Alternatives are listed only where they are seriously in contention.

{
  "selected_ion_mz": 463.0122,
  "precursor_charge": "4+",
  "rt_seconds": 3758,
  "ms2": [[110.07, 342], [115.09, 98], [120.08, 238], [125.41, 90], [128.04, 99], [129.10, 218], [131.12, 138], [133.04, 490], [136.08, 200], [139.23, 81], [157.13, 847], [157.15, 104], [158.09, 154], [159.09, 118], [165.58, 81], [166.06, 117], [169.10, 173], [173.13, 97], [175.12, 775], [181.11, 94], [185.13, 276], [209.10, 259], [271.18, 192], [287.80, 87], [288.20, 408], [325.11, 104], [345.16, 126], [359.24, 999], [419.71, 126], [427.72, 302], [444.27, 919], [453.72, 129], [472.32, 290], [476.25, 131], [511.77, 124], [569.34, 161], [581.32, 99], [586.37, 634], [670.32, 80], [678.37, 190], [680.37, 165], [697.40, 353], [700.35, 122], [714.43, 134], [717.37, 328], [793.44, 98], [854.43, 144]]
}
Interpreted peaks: 110.07 = Imm-H, 120.08 = Imm-F, 133.04 = Imm-C(cam), 157.13 = a2, 158.09 = y1-NH3, 169.10 = int(PA), 175.12 = y1, 185.13 = b2, 271.18 = y2-NH3, 288.20 = y2, 345.16 = b3, 359.24 = y3, 427.72 = b7++, 472.32 = y4, 476.25 = b8++, 511.77 = b9++, 569.34 = y5-NH3, 586.37 = y5, 678.37 = int(PHKFPA), 697.40 = y6-NH3, 714.43 = y6, 854.43 = b7
First choice: ALC[Carbamidomethyl]PHKFPAIQNLALR
Match probability: 99%
Molecular formula: C84H137N25O20S; Theoretical neutral mass: 1848.0192 Da; Bonds covered: 11 of 15; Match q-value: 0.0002; Taxon: Homo sapiens; Neutral mass: 1848.020 Da; Order taken from the database: A1-L2, P4-F7

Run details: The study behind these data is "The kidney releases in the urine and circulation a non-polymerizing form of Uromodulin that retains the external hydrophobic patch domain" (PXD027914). The sample derives from Homo sapiens. Immunoprecipitation with anti-THP+EHP antibody; urea denaturation, TCEP reduction, chloroacetamide alkylation, PNGase F deglycosylation, trypsin/LysC or chymotrypsin digestion, C18 cleanup; Orbitrap Fusion Lumos (CID or EThcD) or Exploris 480 with FAIMS. The digest was prepared with trypsin. Acquired with HCD fragmentation.